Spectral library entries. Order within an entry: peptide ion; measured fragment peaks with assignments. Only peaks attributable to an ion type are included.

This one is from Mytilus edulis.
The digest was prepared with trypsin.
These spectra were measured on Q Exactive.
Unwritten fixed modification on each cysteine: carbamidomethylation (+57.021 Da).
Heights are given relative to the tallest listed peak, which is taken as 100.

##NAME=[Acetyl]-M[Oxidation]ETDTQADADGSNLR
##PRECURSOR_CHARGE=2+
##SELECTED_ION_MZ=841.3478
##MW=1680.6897
mz | Abund | ion
:-: | :-: | :-:
145.0597 | 4.9 | int. GS
158.0915 | 3.7 | y1-NH3
175.1176 | 18.0 | y1
190.0522 | 65.6 | b1
202.0812 | 6.2 | int. SN
217.0807 | 6.0 | int. TD
230.1106 | 5.8 | int. TQ
255.0950 | 18.0 | b2-CH4SO
288.2009 | 4.4 | y2
318.1266 | 5.0 | int. TDT
319.0924 | 16.2 | b2
328.1119 | 9.2 | int. ETD-H2O
346.1217 | 4.3 | int. ETD
402.2487 | 6.1 | y3
420.1405 | 17.4 | b3
446.1873 | 5.6 | int. TDTQ
517.1596 | 5.4 | b4-H2O
546.2970 | 96.0 | y5
618.2059 | 5.4 | b5-H2O
636.2078 | 7.5 | b5
661.3199 | 34.5 | y6
732.3612 | 61.3 | y7
847.3843 | 64.5 | y8
918.4202 | 100.0 | y9
1029.4539 | 21.3 | y10-NH3
1046.4807 | 35.5 | y10
1147.5266 | 43.8 | y11
1244.5465 | 7.8 | y12-H2O
1262.5491 | 34.8 | y12
1363.6042 | 8.1 | y13
1492.6377 | 8.8 | y14
Reliability: 0.99

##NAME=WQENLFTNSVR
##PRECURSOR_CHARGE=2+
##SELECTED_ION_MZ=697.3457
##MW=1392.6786
mz | Abund | ion
:-: | :-: | :-:
101.0712 | 5.5 | immonium Q
102.0550 | 24.3 | immonium E
120.0807 | 21.2 | immonium F
159.0913 | 100.0 | immonium W
175.1187 | 19.4 | y1
216.0984 | 7.1 | int. TN
244.0921 | 12.5 | int. EN
298.1162 | 19.3 | b2-NH3
315.1443 | 12.0 | b2
475.2618 | 6.8 | y4
576.3093 | 24.1 | y5
595.3029 | 5.6 | y10-H2O(2+)
723.3766 | 45.0 | y6
836.4628 | 16.5 | y7
933.4798 | 4.9 | y8-NH3
950.5042 | 33.4 | y8
1061.5325 | 7.8 | y9-H2O
1062.5273 | 8.5 | y9-NH3
1079.5454 | 68.4 | y9
1190.5780 | 32.5 | y10-NH3
1207.6018 | 12.7 | y10
Reliability: 0.99